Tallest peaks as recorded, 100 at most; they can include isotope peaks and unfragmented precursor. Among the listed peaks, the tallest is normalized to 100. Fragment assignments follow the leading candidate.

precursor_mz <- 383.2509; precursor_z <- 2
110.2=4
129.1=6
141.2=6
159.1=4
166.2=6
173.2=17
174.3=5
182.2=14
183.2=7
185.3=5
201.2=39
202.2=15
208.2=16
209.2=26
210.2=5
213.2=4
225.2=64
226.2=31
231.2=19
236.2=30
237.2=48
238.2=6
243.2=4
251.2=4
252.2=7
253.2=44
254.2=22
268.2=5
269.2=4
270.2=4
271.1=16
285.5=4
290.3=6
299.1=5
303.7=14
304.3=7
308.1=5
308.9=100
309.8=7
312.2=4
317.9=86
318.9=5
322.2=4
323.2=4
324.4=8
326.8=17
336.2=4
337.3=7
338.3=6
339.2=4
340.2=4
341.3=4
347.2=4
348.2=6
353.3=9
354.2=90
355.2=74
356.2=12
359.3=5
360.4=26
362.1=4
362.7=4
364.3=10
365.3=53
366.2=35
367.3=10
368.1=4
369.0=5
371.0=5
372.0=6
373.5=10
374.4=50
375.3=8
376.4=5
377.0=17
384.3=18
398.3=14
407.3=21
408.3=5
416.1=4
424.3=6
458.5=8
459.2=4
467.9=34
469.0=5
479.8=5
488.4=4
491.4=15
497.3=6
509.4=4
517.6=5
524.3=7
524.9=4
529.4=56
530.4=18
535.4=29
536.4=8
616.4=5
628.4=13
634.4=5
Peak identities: 209.2: a2 | 231.2: y2 | 237.2: b2 | 308.1: b3 | 317.9: b6++ | 359.3: y3 | 374.4: parent-H2O++ | 407.3: b4 | 408.3: b4 isotope | 458.5: y4 | 529.4: y5 | 530.4: y5 isotope | 535.4: b5 | 536.4: b5 isotope | 616.4: b6-H2O | 628.4: y6 | 634.4: b6
Assignment: HVAVKVL
Conf.: 99%
Mods: none
Monoisotopic mass: 764.4909 Da
Share of listed intensity explained: 26%
Backbone bonds with an ion: 6 of 6
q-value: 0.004
Observed mass: 764.487 Da
Order not fixed by the main ion series: none

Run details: Source organism: Homo sapiens. Experimental condition: strain: MCF-10A; material: cells, GFP-CELF1 immunoprecipitate gel band; genotype: overexpression of GFP-tagged wild-type CELF1; extract: chymotrypsin digest. The digestion used chymotrypsin. Instrument used: Orbitrap Fusion Lumos. Fragmentation used: CID. MS2 resolution: low (0.5 m/z tolerance).